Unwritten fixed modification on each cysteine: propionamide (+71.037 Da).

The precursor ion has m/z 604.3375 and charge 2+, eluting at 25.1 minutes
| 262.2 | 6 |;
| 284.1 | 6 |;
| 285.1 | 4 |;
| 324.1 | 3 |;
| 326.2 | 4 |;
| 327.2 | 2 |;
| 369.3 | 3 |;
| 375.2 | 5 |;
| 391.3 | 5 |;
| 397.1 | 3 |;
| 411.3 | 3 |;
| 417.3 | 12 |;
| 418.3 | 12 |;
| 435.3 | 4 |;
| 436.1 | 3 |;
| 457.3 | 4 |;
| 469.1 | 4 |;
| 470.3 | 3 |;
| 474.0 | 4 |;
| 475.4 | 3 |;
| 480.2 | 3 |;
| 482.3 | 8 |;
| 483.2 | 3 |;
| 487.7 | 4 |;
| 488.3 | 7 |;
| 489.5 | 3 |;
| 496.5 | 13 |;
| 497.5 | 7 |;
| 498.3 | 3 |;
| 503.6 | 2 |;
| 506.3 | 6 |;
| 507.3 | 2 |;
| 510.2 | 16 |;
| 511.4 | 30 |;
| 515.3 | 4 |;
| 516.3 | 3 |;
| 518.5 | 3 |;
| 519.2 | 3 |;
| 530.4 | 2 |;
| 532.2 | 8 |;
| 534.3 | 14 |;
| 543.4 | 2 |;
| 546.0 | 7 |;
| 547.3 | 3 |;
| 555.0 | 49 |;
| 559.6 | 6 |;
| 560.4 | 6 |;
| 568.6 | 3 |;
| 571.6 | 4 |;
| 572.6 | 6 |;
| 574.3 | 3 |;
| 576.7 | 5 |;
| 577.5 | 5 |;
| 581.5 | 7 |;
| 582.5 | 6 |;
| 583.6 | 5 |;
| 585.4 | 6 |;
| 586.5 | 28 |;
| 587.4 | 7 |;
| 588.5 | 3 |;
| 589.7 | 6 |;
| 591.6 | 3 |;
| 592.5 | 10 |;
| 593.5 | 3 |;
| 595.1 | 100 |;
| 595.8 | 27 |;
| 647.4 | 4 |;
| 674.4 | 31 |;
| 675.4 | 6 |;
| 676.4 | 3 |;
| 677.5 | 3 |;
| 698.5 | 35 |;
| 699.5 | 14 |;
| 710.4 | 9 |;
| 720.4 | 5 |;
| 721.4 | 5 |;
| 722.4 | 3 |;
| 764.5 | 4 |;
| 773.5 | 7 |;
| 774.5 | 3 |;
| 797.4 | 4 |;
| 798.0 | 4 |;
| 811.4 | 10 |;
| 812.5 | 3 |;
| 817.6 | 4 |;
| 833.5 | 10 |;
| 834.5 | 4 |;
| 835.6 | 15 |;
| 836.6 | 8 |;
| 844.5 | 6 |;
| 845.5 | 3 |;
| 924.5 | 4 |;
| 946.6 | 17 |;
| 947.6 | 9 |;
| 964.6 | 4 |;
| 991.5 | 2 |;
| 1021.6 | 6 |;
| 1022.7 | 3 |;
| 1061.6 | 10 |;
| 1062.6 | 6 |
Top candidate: VSGEHPILIDK (99%)
PTMs: none | Error: -0.3 ppm | Explained intensity: 46% | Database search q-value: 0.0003 | Order not shown by the fragments: P6-I7
What each peak is: y2 262.2, y3 375.2, y4 488.3, y6 698.5, y7 835.6, y8 964.6, y9 1021.6, y9 2+ 511.4, y10 2+ 555.0, b5 510.2, b7 720.4, b8 833.5, b8 2+ 417.3, b9 946.6, b10 1061.6, p-H2O 2+ 595.1, y6 iso1 699.5, b8 iso1 834.5, y7 iso1 836.6, b9 iso1 947.6, y9 iso1 1022.7, b10 iso1 1062.6

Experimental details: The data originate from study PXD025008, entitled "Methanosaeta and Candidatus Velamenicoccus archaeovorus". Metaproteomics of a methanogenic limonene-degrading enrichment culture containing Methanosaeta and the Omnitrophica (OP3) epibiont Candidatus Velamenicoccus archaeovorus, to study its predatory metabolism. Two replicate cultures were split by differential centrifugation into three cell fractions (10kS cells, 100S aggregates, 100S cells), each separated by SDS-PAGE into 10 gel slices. Sample details: run type: fraction series; organism: Methanosaeta and Candidatus Velamenicoccus archaeovorus (enrichment culture); material: cells; medium: methanogenic medium with limonene as carbon source; fraction: gel slice 02. Proteolytic enzyme: trypsin. These are CID spectra acquired on LTQ Orbitrap Velos. MS2 resolution: low (0.5 m/z tolerance).